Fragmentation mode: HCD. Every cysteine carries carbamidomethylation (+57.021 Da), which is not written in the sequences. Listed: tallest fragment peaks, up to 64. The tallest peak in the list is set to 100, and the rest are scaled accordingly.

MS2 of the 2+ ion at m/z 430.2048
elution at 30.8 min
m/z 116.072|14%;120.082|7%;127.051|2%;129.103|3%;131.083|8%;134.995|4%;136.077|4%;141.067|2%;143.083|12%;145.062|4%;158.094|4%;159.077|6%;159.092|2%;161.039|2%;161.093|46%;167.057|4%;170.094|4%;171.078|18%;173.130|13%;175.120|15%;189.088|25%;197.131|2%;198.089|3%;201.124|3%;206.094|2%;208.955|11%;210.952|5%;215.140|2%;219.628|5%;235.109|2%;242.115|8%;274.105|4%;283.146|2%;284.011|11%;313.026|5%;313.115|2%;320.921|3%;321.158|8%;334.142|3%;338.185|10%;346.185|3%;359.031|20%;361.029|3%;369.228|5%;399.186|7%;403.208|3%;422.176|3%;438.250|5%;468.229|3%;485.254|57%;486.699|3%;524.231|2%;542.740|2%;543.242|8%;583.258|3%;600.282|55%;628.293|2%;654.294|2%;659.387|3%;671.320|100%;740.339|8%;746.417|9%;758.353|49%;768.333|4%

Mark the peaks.
175.12: y1, 338.19: y2, 485.25: y3, 600.28: y4, 671.32: y5, 758.35: y6, 189.09: b2, 158.09: y1-NH3, 321.16: y2-NH3, 468.23: y3-NH3, 583.26: y4-NH3, 654.29: y5-NH3, 740.34: y6-H2O, 171.08: b2-H2O, 242.12: b3-H2O, 161.09: a2, 131.08: internal SA-CO, 141.07: internal SA-H2O, 159.08: internal SA, 274.11: internal SAD, 334.14: internal ADF, 120.08: Imm-F, 136.08: Imm-Y

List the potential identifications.
TSADFYR (very high)

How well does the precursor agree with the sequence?
Error in ppm: +9.1 (calculated m/z 430.2009).

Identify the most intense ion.
mz=671.320; ion=y5; description=the last 5 residues (ADFYR), charge 1+

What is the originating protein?
Dynein axonemal assembly factor 19 (DNAAF19, Q8IW40), residues 101 to 107.

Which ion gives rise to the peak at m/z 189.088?
m/z 189.088, ion b2, the first 2 residues (TS), charge 1+.